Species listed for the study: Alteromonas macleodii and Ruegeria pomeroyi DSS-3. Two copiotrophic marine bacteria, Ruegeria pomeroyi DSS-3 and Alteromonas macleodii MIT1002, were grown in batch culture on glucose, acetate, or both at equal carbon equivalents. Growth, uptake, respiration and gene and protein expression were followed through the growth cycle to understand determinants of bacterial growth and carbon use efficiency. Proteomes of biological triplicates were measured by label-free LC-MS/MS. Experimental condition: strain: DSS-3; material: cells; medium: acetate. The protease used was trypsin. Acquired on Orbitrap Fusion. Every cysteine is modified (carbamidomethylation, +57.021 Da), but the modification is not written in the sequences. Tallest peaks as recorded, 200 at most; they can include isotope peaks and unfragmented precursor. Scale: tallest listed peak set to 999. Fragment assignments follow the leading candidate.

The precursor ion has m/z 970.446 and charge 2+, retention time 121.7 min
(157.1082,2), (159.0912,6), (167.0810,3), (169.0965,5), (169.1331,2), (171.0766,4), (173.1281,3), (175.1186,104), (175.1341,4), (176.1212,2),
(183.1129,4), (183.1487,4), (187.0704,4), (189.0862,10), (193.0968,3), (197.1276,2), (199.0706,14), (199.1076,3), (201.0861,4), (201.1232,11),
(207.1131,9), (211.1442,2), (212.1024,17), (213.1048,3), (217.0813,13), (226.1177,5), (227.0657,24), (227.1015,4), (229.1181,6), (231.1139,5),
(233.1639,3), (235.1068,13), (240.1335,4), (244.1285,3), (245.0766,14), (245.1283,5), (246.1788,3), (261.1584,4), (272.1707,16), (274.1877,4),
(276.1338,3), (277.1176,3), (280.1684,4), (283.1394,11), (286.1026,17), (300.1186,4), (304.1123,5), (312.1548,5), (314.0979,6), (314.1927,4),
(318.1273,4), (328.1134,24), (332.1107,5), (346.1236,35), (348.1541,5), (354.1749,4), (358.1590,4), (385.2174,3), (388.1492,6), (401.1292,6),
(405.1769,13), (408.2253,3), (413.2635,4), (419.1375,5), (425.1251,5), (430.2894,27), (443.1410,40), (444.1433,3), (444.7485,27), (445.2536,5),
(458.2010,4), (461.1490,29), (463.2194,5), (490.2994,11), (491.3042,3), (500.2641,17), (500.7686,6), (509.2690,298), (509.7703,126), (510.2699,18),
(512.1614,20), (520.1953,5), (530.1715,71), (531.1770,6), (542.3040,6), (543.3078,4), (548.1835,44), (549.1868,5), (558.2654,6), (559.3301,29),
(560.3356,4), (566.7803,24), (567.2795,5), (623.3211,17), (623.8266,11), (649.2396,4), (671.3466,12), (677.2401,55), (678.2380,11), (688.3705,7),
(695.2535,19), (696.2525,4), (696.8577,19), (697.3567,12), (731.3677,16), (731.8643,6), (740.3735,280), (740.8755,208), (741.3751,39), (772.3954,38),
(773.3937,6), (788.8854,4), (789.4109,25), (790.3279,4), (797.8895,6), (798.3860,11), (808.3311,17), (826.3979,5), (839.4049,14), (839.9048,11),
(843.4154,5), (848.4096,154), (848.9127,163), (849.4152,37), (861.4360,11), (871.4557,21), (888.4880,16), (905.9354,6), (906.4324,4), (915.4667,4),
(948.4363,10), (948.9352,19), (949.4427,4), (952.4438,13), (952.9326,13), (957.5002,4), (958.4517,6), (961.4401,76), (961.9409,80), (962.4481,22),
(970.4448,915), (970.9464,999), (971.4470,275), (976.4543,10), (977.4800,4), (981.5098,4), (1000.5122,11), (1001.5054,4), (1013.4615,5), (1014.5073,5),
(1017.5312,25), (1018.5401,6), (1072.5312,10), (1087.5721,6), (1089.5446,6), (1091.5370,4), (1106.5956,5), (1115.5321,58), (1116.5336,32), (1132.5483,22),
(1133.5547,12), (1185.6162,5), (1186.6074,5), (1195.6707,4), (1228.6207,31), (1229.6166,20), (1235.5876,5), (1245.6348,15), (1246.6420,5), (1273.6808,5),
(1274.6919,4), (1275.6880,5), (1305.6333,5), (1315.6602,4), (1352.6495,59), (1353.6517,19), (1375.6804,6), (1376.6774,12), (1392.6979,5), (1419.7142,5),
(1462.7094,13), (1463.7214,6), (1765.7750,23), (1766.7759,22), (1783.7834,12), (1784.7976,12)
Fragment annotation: 175.1186 is y1, 430.2894 is y3, 559.3301 is y4, 688.3705 is y5, 789.4109 is y6, 888.4880 is y7, 1017.5312 is y8, 509.2690 is y8++, 1132.5483 is y9, 566.7803 is y9++, 1245.6348 is y10, 623.3211 is y10++, 1392.6979 is y11, 696.8577 is y11++, 740.3735 is y12++, 797.8895 is y13++, 848.4096 is y14++, 905.9354 is y15++, 245.0766 is b2, 346.1236 is b3, 461.1490 is b4, 548.1835 is b5, 695.2535 is b6, 808.3311 is b7, 1765.7750 is b15, 157.1082 is y1-H2O, 314.1927 is y2-NH3, 413.2635 is y3-NH3, 542.3040 is y4-NH3, 671.3466 is y5-NH3, 772.3954 is y6-NH3, 871.4557 is y7-NH3, 1000.5122 is y8-NH3, 500.2641 is y8-H2O++, 1115.5321 is y9-NH3, 558.2654 is y9-NH3++, 1228.6207 is y10-NH3, 1375.6804 is y11-NH3, 1462.7094 is y12-NH3, 731.3677 is y12-H2O++, 788.8854 is y13-H2O++, 839.4049 is y14-H2O++, 227.0657 is b2-H2O, 328.1134 is b3-H2O, 443.1410 is b4-H2O, 530.1715 is b5-H2O, 677.2401 is b6-H2O, 790.3279 is b7-H2O, 217.0813 is a2, 318.1273 is a3, 961.4401 is p-H2O++, 970.4448 is p++, 173.1281 is VT-CO internal, 183.1129 is VT-H2O internal, 201.1232 is VT internal, 207.1131 is SF-CO internal, 229.1181 is ID internal, 233.1639 is FI-CO internal, 235.1068 is SF internal, 261.1584 is FI internal, 286.1026 is TDS-H2O internal, 304.1123 is TDS internal, 314.0979 is DTD-H2O internal, 332.1107 is DTD internal, 358.1590 is IDE internal, 385.2174 is EVR internal, 419.1375 is DTDS internal, 463.2194 is DSFI internal, 176.1212 is y1 isotope, 444.1433 is b4-H2O isotope, 500.7686 is y8-H2O++ isotope, 509.7703 is y8++ isotope, 510.2699 is y8++ 2nd isotope, 531.1770 is b5-H2O isotope, 543.3078 is y4-NH3 isotope, 549.1868 is b5 isotope, 560.3356 is y4 isotope, 567.2795 is y9++ isotope, 623.8266 is y10++ isotope, 678.2380 is b6-H2O isotope, 696.2525 is b6 isotope, 697.3567 is y11++ isotope, 731.8643 is y12-H2O++ isotope, 740.8755 is y12++ isotope, 741.3751 is y12++ 2nd isotope, 773.3937 is y6-NH3 isotope, 798.3860 is y13++ isotope, 839.9048 is y14-H2O++ isotope, 848.9127 is y14++ isotope, 849.4152 is y14++ 2nd isotope, 906.4324 is y15++ isotope, 961.9409 is p-H2O++ isotope, 962.4481 is p-H2O++ 2nd isotope, 970.9464 is p++ isotope, 971.4470 is p++ 2nd isotope, 1018.5401 is y8 isotope, 1116.5336 is y9-NH3 isotope, 1133.5547 is y9 isotope, 1229.6166 is y10-NH3 isotope, 1246.6420 is y10 isotope, 1463.7214 is y12-NH3 isotope, 1766.7759 is b15 isotope
Candidates, best first:
  (ac)-SDTDSFIDEVTEEVRR, 0.99
Molecular formula: C80H126N22O34; Share of listed intensity explained: 89%; Cleavages seen: 14 of 15; Organism: Ruegeria pomeroyi; Observed mass: 1938.877 Da